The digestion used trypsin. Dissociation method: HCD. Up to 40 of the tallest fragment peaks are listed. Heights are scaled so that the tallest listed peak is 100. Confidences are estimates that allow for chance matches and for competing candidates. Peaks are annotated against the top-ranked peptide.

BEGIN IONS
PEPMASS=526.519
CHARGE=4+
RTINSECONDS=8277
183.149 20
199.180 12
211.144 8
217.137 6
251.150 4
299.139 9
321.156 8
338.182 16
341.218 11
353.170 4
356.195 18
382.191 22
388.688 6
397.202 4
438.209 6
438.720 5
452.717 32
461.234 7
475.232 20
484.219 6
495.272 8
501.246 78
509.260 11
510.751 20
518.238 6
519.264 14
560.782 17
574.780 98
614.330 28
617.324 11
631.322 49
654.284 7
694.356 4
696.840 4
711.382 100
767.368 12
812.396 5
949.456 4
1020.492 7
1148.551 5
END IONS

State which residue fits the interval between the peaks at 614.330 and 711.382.
It works out to 97.052, which fits proline (P) (residue mass 97.053).

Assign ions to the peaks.
y2 338.182; y3 501.246; y4 614.330; y5 711.382; y5 2+ 356.195; b3 382.191; b4 495.272; b7 812.396; b8 949.456; b8 2+ 475.232; b9 1020.492; b9 2+ 510.751; b10 1148.551; b10 2+ 574.780; b11 2+ 631.322; b12 2+ 696.840; y2-NH3 321.156; y3-NH3 484.219; y5-NH3 694.356; a2 217.137; int. PI-CO 183.149; int. PI 211.144; int. HI 251.150; int. THAQ 438.209

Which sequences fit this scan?
LMHITDTHAQLMPIYYR [almost certain, 99%]